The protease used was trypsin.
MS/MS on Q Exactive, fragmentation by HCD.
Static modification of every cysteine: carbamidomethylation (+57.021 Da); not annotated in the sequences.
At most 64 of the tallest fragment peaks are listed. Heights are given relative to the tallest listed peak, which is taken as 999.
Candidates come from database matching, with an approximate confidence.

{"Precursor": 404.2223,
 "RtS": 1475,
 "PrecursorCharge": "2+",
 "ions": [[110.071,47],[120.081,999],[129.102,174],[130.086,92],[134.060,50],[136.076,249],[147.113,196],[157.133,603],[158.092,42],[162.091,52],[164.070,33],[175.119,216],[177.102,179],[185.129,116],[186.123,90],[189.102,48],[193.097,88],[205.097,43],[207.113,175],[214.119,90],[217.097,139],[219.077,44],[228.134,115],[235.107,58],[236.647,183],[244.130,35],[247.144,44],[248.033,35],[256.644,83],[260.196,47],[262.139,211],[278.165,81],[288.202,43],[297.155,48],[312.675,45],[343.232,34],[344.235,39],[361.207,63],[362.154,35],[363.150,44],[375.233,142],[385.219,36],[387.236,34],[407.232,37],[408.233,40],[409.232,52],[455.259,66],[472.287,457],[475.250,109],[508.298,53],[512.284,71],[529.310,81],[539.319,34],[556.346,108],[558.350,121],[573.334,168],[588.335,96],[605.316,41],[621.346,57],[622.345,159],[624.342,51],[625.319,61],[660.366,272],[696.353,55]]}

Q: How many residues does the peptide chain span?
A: Length: 7 residues.

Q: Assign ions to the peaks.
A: y(1) +R (175.119); y(2) +I (288.202); y(3) +S (375.233); y(4) +P (472.287); y(4)++ (236.647); y(5) +T (573.334); y(6) +S (660.366); b(2) +FS (235.107); y(1)-NH3 (158.092); y(4)-NH3 (455.259); y(4)-NH3++ (228.134); y(5)-H2O++ (278.165); b(2)-H2O (217.097); a(2) (207.113); imm F (120.081)

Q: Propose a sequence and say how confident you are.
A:
1) FSTPSIR	very high

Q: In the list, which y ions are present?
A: y1, y2, y3, y4, y5 and y6.

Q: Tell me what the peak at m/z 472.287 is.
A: Ion: y(4). m/z: 472.287. Corresponds to the last 4 residues (PSIR), charge 1+.

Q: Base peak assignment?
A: The peak at m/z 120.081 belongs to imm F, i.e. the immonium ion of phenylalanine.